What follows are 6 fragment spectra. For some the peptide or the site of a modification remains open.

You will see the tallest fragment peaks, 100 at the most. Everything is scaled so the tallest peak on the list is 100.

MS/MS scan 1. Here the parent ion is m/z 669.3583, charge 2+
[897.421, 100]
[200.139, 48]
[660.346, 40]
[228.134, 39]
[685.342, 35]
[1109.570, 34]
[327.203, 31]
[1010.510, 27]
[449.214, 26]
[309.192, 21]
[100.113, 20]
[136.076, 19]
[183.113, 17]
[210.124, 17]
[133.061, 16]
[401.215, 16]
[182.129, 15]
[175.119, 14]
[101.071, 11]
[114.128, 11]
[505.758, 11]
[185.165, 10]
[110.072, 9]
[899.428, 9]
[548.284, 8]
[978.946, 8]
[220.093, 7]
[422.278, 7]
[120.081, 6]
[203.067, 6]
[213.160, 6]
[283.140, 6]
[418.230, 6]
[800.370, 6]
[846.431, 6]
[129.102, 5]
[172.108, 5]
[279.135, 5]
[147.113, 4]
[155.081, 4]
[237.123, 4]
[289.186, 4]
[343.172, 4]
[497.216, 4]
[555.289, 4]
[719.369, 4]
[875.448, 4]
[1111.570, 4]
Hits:
1) QVVLPDHFPER isolated at M+1	99%
Elemental formula: C61H93N17O17 | Calculated mass: 1335.6935 Da | Precursor neutral mass: 1336.702 Da (M+1 peak) | Residues whose order the peaks leave open: Q1-V2, P9-E10
Peak annotations: {"a1": 101.07, "immonium H": 110.07, "immonium F": 120.08, "y1": 175.12, "internal-VL-CO": 185.17, "a2": 200.14, "b2-H2O": 210.12, "internal-VL": 213.16, "b2": 228.13, "b3-H2O": 309.19, "b3": 327.20, "y5(2+)": 343.17, "y3": 401.22, "b4-H2O": 422.28, "y7(2+)": 449.21, "internal-PDHF": 497.22, "y8(2+)": 505.76, "y4": 548.28, "y9(2+)": 555.29, "precursor-NH3(2+)": 660.35, "y5": 685.34, "y6": 800.37, "y7": 897.42, "y8": 1010.51, "y9": 1109.57}

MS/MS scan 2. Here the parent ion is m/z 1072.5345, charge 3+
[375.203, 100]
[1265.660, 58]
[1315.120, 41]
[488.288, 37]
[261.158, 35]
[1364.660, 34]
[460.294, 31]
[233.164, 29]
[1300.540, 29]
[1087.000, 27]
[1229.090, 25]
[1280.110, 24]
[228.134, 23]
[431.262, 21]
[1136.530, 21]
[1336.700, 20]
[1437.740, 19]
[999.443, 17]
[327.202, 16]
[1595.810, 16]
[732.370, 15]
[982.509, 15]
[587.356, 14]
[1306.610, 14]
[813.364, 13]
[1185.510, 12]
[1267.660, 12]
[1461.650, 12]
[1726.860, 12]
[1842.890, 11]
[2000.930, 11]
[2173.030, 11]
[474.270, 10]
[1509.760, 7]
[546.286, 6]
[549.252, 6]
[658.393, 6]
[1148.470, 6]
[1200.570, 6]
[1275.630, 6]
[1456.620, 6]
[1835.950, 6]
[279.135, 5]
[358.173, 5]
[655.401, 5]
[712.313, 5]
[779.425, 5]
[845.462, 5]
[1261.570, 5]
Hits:
1) FINIVATGQ[+0.9840]VGDSADMSATAPSVHIWDAVNK	70%
2) FINIVATGQVGDSADMSATAPSVHIWDAVNK isolated at M+1	20%
The extra dalton could be deamidation or an isotope peak.
Precursor neutral mass: 3214.582 Da
Peak annotations for the first candidate: {"internal-IN": 228.13, "a2": 233.16, "b2": 261.16, "internal-NIV": 327.20, "b3-NH3": 358.17, "b3": 375.20, "y4": 431.26, "a4": 460.29, "b4": 488.29, "y5": 546.29, "b5": 587.36, "b6": 658.39, "y6": 732.37, "y7": 845.46, "y8": 982.51, "y23(2+)": 1200.57, "y24(2+)": 1229.09, "y11": 1265.66, "y26-NH3(2+)": 1306.61, "y26(2+)": 1315.12, "y12": 1336.70, "y27(2+)": 1364.66, "y13": 1437.74, "y15": 1595.81, "y16": 1726.86}

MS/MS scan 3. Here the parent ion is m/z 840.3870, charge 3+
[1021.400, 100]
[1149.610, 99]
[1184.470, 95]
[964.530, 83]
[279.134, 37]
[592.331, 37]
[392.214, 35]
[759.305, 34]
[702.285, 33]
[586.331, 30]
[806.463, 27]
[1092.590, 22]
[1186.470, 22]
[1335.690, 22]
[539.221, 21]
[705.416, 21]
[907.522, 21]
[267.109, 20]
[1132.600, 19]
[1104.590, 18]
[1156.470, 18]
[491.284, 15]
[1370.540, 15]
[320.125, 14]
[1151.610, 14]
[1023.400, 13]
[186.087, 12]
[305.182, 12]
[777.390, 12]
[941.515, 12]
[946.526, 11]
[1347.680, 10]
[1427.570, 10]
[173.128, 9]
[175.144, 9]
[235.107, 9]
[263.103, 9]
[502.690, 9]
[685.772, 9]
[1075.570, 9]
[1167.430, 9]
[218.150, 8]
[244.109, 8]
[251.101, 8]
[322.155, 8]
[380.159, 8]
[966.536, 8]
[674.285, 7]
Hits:
1) N[+0.9840]YGSSYGYFDVWGAGTTVTVSSAK isolated at M+1	55%
Precursor neutral mass: 2518.139 Da (M+1 peak)
Peak annotations: {"y2": 218.15, "a2": 251.10, "y3": 305.18, "y4": 392.21, "y5": 491.28, "y6": 592.33}

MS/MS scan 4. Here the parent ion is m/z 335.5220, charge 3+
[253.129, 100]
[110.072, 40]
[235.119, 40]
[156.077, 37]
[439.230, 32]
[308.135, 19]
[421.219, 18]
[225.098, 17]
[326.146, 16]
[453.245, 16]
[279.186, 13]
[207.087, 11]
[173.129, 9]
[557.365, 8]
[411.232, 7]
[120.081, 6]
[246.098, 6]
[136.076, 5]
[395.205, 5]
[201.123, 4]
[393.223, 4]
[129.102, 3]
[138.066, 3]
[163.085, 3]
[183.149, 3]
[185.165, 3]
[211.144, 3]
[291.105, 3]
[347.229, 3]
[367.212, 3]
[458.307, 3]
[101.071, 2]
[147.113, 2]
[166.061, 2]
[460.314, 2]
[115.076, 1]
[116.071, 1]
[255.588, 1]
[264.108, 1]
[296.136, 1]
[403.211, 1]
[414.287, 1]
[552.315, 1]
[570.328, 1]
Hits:
1) HSTLISIPH	99%
Elemental formula: C45H73N13O13 | Calculated mass: 1003.5451 Da | Precursor mass error: -0.9 ppm | Precursor neutral mass: 1003.544 Da | Peptide ends: one end was not made by the enzyme | Residues whose order the peaks leave open: H1-S2, S6-I7
Peak annotations: {"immonium H": 110.07, "y1-H2O": 138.07, "y1": 156.08, "internal-IS-CO": 173.13, "internal-IP-CO": 183.15, "internal-IS": 201.12, "b2-H2O": 207.09, "internal-IP": 211.14, "b2": 225.10, "y2-H2O": 235.12, "y2": 253.13, "b3-H2O": 308.14, "b3": 326.15, "a4": 411.23, "b4-H2O": 421.22, "b4": 439.23, "y4": 453.25, "b5": 552.32}

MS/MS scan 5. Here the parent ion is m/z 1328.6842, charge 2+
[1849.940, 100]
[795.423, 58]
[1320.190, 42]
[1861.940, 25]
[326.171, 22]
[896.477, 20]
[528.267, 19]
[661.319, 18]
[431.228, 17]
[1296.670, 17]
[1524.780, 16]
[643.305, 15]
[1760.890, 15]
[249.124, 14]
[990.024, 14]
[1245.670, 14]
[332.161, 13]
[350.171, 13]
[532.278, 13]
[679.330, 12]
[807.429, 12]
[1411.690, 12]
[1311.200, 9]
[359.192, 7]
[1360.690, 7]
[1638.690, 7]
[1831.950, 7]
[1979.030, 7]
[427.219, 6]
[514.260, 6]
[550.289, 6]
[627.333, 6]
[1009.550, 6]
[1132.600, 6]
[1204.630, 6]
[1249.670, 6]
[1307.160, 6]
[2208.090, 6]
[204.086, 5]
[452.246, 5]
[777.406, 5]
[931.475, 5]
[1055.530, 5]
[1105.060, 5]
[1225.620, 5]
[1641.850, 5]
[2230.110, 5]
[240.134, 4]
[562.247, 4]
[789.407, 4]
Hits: not identified
Precursor neutral mass: 2655.354 Da

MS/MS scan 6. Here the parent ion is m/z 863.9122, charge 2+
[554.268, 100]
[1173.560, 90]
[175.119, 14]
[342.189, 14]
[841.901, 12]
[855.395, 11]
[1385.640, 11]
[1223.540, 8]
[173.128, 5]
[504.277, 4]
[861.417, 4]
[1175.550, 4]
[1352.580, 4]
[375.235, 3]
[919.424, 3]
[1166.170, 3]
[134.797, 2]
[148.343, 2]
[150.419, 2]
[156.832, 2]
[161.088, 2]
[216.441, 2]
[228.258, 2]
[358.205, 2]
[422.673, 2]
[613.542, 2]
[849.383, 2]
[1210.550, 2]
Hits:
1) ANRPDPNTPMEETVR	90%
Elemental formula: C70H115N23O26S | Calculated mass: 1725.8104 Da | Precursor mass error: -0.3 ppm | Precursor neutral mass: 1725.810 Da | Peptide ends: one end was not made by the enzyme | Residues whose order the peaks leave open: A1-R3, P4-D5, P6-T8, P9-E11, T13-V14
Peak annotations: {"y1": 175.12, "b3": 342.19, "y3-NH3": 358.21, "y3": 375.24, "y4": 504.28, "b5": 554.27, "b8-NH3": 849.38, "precursor-NH3(2+)": 855.40, "y7": 861.42, "y10": 1173.56, "b11": 1223.54, "b12": 1352.58, "y12": 1385.64}

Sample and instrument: The sample was prepared from Mus musculus. Proteolysis was carried out with trypsin. Measurements were performed with Q Exactive as the instrument.